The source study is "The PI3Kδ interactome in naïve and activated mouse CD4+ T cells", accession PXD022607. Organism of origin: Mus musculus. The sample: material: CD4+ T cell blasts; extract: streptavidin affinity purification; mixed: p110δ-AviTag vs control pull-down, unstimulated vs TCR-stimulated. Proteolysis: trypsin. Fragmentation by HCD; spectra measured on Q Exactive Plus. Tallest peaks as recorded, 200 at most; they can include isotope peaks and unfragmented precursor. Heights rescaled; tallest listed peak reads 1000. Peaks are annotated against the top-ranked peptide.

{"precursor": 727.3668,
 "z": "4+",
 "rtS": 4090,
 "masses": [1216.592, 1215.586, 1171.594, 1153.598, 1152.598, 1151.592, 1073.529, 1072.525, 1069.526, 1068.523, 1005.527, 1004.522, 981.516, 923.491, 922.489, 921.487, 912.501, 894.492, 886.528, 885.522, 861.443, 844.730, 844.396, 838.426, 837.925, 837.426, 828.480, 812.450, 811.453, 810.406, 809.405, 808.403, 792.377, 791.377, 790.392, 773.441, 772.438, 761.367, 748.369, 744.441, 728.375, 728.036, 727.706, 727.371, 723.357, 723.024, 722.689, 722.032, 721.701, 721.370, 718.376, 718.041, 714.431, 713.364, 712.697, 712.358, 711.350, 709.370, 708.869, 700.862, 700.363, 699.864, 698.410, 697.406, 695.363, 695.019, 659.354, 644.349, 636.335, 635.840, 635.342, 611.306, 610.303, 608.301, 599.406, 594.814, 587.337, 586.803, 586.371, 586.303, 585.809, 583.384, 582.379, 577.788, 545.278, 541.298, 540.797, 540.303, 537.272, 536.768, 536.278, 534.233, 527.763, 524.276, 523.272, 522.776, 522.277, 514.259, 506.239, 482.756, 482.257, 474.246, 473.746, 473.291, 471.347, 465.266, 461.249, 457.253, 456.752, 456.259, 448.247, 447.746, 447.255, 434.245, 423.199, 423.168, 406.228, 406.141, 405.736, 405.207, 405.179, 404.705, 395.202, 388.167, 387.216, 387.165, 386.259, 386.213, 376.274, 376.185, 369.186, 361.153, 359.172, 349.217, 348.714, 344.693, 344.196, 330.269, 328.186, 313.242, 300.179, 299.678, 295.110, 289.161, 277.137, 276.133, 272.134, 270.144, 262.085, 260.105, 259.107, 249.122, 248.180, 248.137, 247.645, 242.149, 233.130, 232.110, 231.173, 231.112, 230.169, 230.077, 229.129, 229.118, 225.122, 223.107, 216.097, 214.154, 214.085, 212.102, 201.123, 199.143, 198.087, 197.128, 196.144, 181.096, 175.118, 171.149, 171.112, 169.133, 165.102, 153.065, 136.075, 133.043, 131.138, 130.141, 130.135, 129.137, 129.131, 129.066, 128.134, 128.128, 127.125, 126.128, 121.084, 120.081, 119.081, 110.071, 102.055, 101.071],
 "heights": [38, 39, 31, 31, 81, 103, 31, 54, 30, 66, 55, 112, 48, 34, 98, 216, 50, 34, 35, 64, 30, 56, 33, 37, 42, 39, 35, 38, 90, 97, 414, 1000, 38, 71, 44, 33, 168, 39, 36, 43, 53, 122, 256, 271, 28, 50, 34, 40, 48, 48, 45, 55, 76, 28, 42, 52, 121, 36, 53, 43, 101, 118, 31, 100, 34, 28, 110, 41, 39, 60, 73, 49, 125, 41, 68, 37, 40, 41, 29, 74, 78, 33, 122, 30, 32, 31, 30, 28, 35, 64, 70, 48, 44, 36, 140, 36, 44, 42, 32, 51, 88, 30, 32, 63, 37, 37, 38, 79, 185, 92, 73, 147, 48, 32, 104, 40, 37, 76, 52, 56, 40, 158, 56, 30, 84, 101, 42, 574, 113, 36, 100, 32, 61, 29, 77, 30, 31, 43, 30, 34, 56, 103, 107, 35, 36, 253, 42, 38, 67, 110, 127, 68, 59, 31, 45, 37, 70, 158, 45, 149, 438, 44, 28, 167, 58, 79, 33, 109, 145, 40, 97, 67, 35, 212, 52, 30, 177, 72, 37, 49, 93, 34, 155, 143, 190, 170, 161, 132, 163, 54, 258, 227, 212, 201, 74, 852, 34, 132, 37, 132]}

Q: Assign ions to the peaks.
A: 175.12 is y1 +R | 289.16 is y2 +N | 386.21 is y3 +P | 523.27 is y4 +H | 610.30 is y5 +S | 711.35 is y6 +T | 808.40 is y7 +P | 404.71 is y7(2+) | 921.49 is y8 +L | 461.25 is y8(2+) | 1068.52 is y9 +M(ox) | 1215.59 is y10 +F | 608.30 is y10(2+) | 242.15 is b2 +QL | 599.41 is b3 +K(tmt) | 714.43 is b4 +D | 828.48 is b5 +N | 465.27 is b6(2+) +T | 545.28 is b7(2+) +C(cam) | 594.81 is b8(2+) +V | 644.35 is b9(2+) +V | 708.87 is b10(2+) +E | 272.13 is y2-NH3 | 369.19 is y3-NH3 | 790.39 is y7-H2O | 791.38 is y7-NH3 | 1004.52 is y9-CH4SO | 1151.59 is y10-CH4SO | 225.12 is b2-NH3 | 582.38 is b3-NH3 | 697.41 is b4-NH3 | 348.71 is b4-H2O(2+) | 811.45 is b5-NH3 | 405.74 is b5-H2O(2+) | 406.23 is b5-NH3(2+) | 912.50 is b6-NH3 | 456.26 is b6-H2O(2+) | 456.75 is b6-NH3(2+) | 1072.53 is b7-NH3 | 536.28 is b7-H2O(2+) | 536.77 is b7-NH3(2+) | 1171.59 is b8-NH3 | 585.81 is b8-H2O(2+) | 586.30 is b8-NH3(2+) | 635.34 is b9-H2O(2+) | 699.86 is b10-H2O(2+) | 837.43 is b12-H2O(2+) | 101.07 is a1 | 214.15 is a2 | 171.15 is int VV-CO | 198.09 is int NT-H2O | 199.14 is int VV | 201.12 is int VE-CO | 212.10 is int PN | 216.10 is int NT | 229.12 is int VE | 230.08 is int DN | 232.11 is int C(cam)V-CO | 248.14 is int FQ-CO | 260.11 is int C(cam)V | 262.09 is int TC(cam) | 276.13 is int FQ | 295.11 is int FM(ox) | 328.19 is int VVE | 359.17 is int C(cam)VV | 361.15 is int TC(cam)V | 376.19 is int VEF | 423.17 is int QFM(ox) | 423.20 is int FQF | 471.35 is int LK(tmt) | 473.29 is int K(tmt)D | 586.37 is int LK(tmt)D | 587.34 is int K(tmt)DN | 102.06 is Imm-E | 110.07 is Imm-H | 120.08 is Imm-F | 133.04 is Imm-C(cam) | 230.17 is whole tag | 126.13 is tag reporter | 127.13 is tag reporter | 128.13 is tag reporter | 128.13 is tag reporter | 129.13 is tag reporter | 129.14 is tag reporter | 130.14 is tag reporter | 130.14 is tag reporter | 131.14 is tag reporter | 121.08 is Imm-F iso1 | 231.17 is whole tag iso1 | 277.14 is int FQ iso1 | 349.22 is b4-H2O(2+) iso1 | 387.22 is y3 iso1 | 405.21 is y7(2+) iso1 | 457.25 is b6-NH3(2+) iso1 | 524.28 is y4 iso1 | 537.27 is b7-NH3(2+) iso1 | 583.38 is b3-NH3 iso1 | 586.80 is b8-NH3(2+) iso1 | 611.31 is y5 iso1 | 635.84 is b9-H2O(2+) iso1 | 698.41 is b4-NH3 iso1 | 700.36 is b10-H2O(2+) iso1 | 700.86 is b10-H2O(2+) iso2 | 709.37 is b10(2+) iso1 | 712.36 is y6 iso1 | 713.36 is y6 iso2 | 792.38 is y7-NH3 iso1 | 809.41 is y7 iso1 | 810.41 is y7 iso2 | 812.45 is b5-NH3 iso1 | 837.93 is b12-H2O(2+) iso1 | 838.43 is b12-H2O(2+) iso2 | 922.49 is y8 iso1 | 923.49 is y8 iso2 | 1005.53 is y9-CH4SO iso1 | 1069.53 is y9 iso1 | 1073.53 is b7-NH3 iso1 | 1152.60 is y10-CH4SO iso1 | 1153.60 is y10-CH4SO iso2 | 1216.59 is y10 iso1

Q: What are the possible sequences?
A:
- QLK(tmt)DNTC(cam)VVEFQFM(ox)LPTSHPNR | 0.99